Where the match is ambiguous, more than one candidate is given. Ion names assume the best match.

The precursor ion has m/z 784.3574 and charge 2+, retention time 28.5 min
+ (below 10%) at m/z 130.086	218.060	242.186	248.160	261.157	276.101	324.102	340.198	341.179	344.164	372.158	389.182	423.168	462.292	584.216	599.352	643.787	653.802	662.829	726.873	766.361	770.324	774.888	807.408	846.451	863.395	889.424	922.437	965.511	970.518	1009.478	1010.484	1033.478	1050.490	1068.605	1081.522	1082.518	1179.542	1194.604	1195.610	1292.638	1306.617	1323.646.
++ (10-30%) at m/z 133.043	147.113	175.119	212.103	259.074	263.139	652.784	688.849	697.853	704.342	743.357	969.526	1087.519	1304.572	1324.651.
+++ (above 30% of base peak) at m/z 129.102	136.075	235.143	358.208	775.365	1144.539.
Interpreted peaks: y1 +K (147.11) | y2 +T (248.16) | y4 +TI (462.29) | y7 +ESE (807.41) | y8 +D (922.44) | y9 +Q (1050.49) | y10 +E (1179.54) | b2 +QM[Oxidation] (276.10) | b3 +I (389.18) | y1-H2O (129.10) | y1-NH3 (130.09) | b2-CH4SO (212.10) | b2-NH3 (259.07) | b3-NH3 (372.16)
Possible peptides:
  QM[Oxidation]IEQDESETITK [90%]
Mods: oxidation on M2
Chemical formula: C63H106N16O28S
Precursor error: -5.1 ppm
Intensity explained: 20%
Backbone bonds with an ion: 8 of 12
Order taken from the database: Q1-M2, E7-E9, T10-I11
Likely co-fragmented peptide: VYC[Carbamidomethyl]GPTNAC[Carbamidomethyl]SVPNK/2 at m/z 783.86, with y2 (261.16) | b2 (263.14) | y3 (358.21) | b3 (423.17) | y6 (704.34) | y8 (889.42) | y10 (1087.52) | y11 (1144.54) | y12 (1304.57)

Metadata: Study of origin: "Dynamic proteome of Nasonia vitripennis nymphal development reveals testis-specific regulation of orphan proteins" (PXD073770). Species of origin: Nasonia vitripennis. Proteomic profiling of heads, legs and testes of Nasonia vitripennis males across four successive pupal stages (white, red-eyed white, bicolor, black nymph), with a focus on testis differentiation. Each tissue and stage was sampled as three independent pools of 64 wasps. The enzyme used for digestion was trypsin. Instrument for these spectra: Q Exactive HF.